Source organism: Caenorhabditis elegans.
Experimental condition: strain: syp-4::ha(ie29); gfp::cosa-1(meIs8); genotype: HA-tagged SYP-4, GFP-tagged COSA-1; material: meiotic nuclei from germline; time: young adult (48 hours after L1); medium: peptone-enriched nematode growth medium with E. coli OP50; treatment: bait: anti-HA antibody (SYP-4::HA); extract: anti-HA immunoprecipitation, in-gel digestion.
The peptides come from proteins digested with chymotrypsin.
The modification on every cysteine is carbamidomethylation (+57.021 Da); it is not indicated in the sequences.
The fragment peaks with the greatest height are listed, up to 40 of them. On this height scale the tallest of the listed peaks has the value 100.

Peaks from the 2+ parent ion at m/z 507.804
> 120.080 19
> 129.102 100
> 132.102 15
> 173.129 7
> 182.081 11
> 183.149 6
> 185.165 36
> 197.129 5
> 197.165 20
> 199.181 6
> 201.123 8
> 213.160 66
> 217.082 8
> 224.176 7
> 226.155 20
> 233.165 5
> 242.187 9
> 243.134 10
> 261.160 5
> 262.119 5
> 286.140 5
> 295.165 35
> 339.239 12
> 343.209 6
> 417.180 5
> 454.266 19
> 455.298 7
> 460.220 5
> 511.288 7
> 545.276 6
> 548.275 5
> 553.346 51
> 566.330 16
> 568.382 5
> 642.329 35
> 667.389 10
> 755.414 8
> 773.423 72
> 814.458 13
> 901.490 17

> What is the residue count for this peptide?
Its length is 9 residues.

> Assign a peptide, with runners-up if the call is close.
KIPKIDGML
Estimated confidence: 98%
Not ruled out: n/a

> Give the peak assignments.
mz,ion
773.423,y7
132.102,y1
339.239,b3
242.187,b2
755.414,y7-H2O
224.176,b2-H2O
417.180,y4-H2O
548.275,y5

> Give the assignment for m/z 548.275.
m/z 548.275 represents y5, namely the last 5 residues (IDGML), charge 1+.

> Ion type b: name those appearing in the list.
b2 and b3.